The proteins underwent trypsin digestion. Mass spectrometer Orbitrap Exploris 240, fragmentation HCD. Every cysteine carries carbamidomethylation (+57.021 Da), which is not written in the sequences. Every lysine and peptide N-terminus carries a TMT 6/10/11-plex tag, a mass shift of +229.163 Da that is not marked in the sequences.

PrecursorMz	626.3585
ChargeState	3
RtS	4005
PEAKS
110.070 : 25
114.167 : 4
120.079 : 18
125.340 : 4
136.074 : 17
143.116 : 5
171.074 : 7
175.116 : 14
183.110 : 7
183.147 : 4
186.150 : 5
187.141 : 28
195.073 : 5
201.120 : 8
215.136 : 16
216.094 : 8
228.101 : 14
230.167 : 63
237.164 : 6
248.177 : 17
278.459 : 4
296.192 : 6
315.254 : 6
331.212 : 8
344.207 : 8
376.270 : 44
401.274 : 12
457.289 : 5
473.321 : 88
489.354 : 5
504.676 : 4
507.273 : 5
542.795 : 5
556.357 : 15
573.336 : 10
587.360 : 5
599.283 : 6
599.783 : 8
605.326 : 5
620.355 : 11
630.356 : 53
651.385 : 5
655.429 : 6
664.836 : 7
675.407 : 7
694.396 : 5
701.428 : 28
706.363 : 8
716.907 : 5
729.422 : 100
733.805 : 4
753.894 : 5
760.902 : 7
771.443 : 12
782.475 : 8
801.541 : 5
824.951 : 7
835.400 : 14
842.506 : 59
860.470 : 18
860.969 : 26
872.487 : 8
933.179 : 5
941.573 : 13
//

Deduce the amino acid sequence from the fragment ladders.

The precursor is at m/z 626.3585, its charge is 3+, and its neutral mass is 1876.054 Da.

Starting from water plus a proton (19.018), the y series reads from the C-terminus:
y1 376.270: +357.252 = K(+229.16)
y2 473.321: +97.051 = P
y3 620.355: +147.034 = M(+15.99)
Whole peptide (MH+) minus the last y ion: 1256.71 = residues left unassigned

b series (read from the N-terminus; start 1.007, a proton):
b1 331.212: +330.205 = T with the terminal +229.16
b3 573.336: +242.124 = tentatively E + L/I, order unknown
b4 630.356: +57.020 = G
b5 729.422: +99.066 = V
b6 842.506: +113.084 = L/I
b7 941.573: +99.067 = V

Joining the ladders at b 941.573 and y 620.355: 316.14 = tentatively C(+57.02) + R, order unknown

Putting the steps together: T(242.124 Da)GVLV(316.14 Da)M[Oxidation]PK. This is not a full sequence. L is written for L/I.

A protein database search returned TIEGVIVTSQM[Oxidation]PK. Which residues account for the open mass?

- IE: calculated 242.127, observed 242.124
- TSQ: calculated 316.138, observed 316.14
Whole peptide: calculated 1876.075 Da, measured 1876.054.

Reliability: 99%
Matched peaks:
183.110	internal VT-H2O
201.120	internal VT
216.094	internal SQ
230.167	intact tag
237.164	y2^2+
331.212	b1
376.270	y1
473.321	y2
556.357	y3-CH4SO
573.336	b3
620.355	y3
630.356	b4
701.428	a5
729.422	b5
771.443	y5-CH4SO
842.506	b6
872.487	y6-CH4SO
941.573	b7